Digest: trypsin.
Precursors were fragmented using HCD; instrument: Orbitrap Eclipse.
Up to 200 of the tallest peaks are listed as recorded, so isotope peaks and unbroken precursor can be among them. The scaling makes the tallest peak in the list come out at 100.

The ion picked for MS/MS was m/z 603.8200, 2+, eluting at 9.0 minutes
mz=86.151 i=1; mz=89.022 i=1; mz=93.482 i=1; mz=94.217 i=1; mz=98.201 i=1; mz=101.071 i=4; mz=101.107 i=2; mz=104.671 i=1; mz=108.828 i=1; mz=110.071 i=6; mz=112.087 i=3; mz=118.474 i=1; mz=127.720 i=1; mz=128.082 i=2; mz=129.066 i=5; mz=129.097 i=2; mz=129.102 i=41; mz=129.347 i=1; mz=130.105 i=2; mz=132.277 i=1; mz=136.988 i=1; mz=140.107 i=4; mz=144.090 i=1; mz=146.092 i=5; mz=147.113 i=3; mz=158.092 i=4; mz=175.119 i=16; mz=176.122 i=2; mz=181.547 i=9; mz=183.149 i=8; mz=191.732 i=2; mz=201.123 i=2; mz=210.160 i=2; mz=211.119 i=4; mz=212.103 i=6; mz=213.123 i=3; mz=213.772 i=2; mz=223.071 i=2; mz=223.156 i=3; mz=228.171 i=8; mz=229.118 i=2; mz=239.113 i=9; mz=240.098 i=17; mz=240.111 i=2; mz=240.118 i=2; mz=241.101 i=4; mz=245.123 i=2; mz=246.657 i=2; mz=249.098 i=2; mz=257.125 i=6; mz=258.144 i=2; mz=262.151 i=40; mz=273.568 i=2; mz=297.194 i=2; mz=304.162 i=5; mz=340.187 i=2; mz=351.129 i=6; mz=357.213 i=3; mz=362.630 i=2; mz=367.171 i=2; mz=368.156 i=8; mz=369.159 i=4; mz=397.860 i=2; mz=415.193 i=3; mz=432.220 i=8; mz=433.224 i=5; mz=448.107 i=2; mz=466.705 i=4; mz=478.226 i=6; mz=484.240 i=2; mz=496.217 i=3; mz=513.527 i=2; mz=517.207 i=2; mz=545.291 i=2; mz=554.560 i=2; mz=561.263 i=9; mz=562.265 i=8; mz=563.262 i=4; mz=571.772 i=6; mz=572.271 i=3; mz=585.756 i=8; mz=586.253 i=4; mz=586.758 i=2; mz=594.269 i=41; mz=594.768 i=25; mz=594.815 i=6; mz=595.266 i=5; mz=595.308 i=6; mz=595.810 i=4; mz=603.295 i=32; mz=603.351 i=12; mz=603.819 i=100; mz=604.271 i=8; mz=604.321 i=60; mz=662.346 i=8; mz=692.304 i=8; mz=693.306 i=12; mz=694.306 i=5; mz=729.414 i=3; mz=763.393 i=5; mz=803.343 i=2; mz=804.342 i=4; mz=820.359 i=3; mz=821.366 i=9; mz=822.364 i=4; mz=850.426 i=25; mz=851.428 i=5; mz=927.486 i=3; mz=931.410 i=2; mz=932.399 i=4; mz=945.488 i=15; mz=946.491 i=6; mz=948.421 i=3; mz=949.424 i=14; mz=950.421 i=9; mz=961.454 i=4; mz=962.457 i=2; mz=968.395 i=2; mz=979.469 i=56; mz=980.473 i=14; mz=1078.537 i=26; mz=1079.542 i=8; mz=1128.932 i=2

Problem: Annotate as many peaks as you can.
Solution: 175.119 is y1, 262.151 is y2, 478.226 is y4, 662.346 is y5, 763.393 is y6, 850.426 is y7, 979.469 is y8, 1078.537 is y9, 228.171 is b2, 357.213 is b3, 545.291 is b5, 729.414 is b6, 945.488 is b8, 158.092 is y1-NH3, 245.123 is y2-NH3, 961.454 is y8-H2O, 210.160 is b2-H2O, 340.187 is b3-NH3, 927.486 is b8-H2O, 101.107 is a1, 594.815 is prec-H2O++, 595.308 is prec-NH3++, 603.819 is prec++, 201.123 is internal VE-CO, 229.118 is internal VE, 112.087 is R-NH3 immonium, 176.122 is y1 isotope, 595.810 is prec-NH3++ isotope, 604.321 is prec++ isotope, 851.428 is y7 isotope, 946.491 is b8 isotope, 962.457 is y8-H2O isotope, 980.473 is y8 isotope, 1079.542 is y9 isotope

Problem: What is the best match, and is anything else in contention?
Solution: KVESTK[Propionyl]TDSR (prob. 90%)

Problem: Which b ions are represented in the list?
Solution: b2, b3, b5, b6 and b8.

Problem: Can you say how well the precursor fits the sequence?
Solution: The mass error is +0.2 ppm, as the calculated m/z is 603.8199.

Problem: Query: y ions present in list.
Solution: y1, y2, y4, y5, y6, y7, y8 and y9.

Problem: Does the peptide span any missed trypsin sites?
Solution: 1, after K1.